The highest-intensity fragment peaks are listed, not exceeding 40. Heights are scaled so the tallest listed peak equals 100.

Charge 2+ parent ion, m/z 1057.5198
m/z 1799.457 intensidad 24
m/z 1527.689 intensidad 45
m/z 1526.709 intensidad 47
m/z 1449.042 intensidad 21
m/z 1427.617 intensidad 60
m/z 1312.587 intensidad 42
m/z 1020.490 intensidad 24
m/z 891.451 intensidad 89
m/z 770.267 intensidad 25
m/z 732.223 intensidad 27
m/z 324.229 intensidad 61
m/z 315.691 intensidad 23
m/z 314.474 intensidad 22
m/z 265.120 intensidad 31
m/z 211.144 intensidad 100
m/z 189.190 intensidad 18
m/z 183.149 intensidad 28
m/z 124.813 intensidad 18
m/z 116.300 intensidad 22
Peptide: TYPLIVDEYEPDTFQGVK
Probability: 90%
Runners-up: n/a
Matched intensity: 58%; Bonds covered: 6 of 17
Peak identities: 183.149: PL-CO internal, 211.144: PL internal, 265.120: b2, 891.451: y8, 1020.490: y9, 1312.587: y11, 1427.617: y12, 1526.709: y13

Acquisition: Digestion protease: trypsin. Tandem mass spectra were obtained on Q Exactive by means of HCD fragmentation.